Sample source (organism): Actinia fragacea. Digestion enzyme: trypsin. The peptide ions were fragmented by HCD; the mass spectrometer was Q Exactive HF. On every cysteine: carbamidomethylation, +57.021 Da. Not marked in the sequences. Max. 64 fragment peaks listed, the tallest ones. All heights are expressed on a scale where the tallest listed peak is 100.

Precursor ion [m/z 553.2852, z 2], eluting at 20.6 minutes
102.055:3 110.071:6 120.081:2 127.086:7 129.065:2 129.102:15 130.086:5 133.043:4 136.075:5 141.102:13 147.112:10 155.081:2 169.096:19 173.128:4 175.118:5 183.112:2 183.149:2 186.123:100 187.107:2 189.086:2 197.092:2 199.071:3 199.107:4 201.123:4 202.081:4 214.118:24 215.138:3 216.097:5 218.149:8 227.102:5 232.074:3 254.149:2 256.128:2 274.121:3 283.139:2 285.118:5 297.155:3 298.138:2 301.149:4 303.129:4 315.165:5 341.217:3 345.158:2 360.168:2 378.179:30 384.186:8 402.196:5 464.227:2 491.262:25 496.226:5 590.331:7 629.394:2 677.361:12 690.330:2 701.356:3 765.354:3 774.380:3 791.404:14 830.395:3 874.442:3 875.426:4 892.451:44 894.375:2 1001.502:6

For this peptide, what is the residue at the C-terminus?
Lysine, written K.

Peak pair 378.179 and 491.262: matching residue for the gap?
gap=113.083; residue=leucine or isoleucine (L/I); residue mass=113.084

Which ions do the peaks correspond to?
y1-H2O	129.102
y1-NH3	130.086
imm C(cam)	133.043
y1	147.112
int SV-H2O	169.096
a2	186.123
int SV	187.107
b2-NH3	197.092
y2-NH3	201.123
int NS	202.081
b2	214.118
int TN	216.097
y2	218.149
int CA	232.074
int IC	274.121
int NSV-H2O	283.139
int TNS-H2O	285.118
b3-H2O	297.155
b3-NH3	298.138
int NSV	301.149
int TNS	303.129
b3	315.165
int ICA	345.158
y3-H2O	360.168
y3	378.179
int VTNS	402.196
y4	491.262
y5	590.331
y6	677.361
y7-NH3	774.380
y7	791.404
y8-H2O	874.442
y8-NH3	875.426
y8	892.451

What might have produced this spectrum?
1. NVTNSVICAK (prob. 0.99)

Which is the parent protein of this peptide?
Branchpoint-bridging protein (LOC116298489, A0A6P8IBH1, Actinia tenebrosa), residues 317 to 326.

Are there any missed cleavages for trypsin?
Missed sites: 0.